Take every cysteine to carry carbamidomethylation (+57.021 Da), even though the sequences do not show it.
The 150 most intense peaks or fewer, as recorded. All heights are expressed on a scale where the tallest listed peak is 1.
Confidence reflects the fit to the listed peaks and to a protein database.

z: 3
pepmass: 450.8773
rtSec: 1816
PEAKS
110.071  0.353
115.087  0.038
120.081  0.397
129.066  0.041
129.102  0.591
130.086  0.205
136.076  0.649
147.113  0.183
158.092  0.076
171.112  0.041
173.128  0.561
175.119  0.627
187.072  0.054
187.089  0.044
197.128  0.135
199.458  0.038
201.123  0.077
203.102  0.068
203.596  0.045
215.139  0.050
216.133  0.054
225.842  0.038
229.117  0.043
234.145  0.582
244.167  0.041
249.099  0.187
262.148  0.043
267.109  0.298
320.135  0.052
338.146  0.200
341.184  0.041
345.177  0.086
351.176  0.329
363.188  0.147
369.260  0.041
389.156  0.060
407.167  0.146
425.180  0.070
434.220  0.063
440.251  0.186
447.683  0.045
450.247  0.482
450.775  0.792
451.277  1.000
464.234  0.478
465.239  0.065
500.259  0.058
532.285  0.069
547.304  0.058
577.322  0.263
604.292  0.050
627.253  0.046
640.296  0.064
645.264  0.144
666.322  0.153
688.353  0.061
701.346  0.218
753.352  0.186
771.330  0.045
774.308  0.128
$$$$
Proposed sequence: EHASYGEITESK
ID confidence: confident, 99%
Alternative assignments: none found
PTMs: none
Precursor mass error: +0.1 ppm
Intensity explained: 46%
Backbone bonds with an ion: 9 of 11
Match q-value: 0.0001
Neutral mass: 1349.610 Da
Annotated peaks:
  110.071 H immonium
  129.102 y1-H2O+
  130.086 y1-NH3+
  136.076 Y immonium
  147.113 y1+
  187.072 int. GE
  197.128 int. IT-H2O
  215.139 int. IT
  216.133 y2-H2O+
  234.145 y2+
  249.099 b2-H2O+
  267.109 b2+
  320.135 b3-H2O+
  338.146 b3+
  345.177 y3-H2O+
  363.188 y3+
  407.167 b4-H2O+
  425.180 b4+
  464.234 y4+
  465.239 y4+ isotope
  577.322 y5+
  627.253 b6-H2O+
  645.264 b6+
  688.353 y6-H2O+
  774.308 b7+

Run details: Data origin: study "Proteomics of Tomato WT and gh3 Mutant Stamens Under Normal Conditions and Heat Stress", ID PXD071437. The specimen is from Solanum lycopersicum. The sample: strain: Micro-Tom; material: stamens from 10 mm floral buds. Protein cleavage by trypsin. The spectra were recorded on Q Exactive.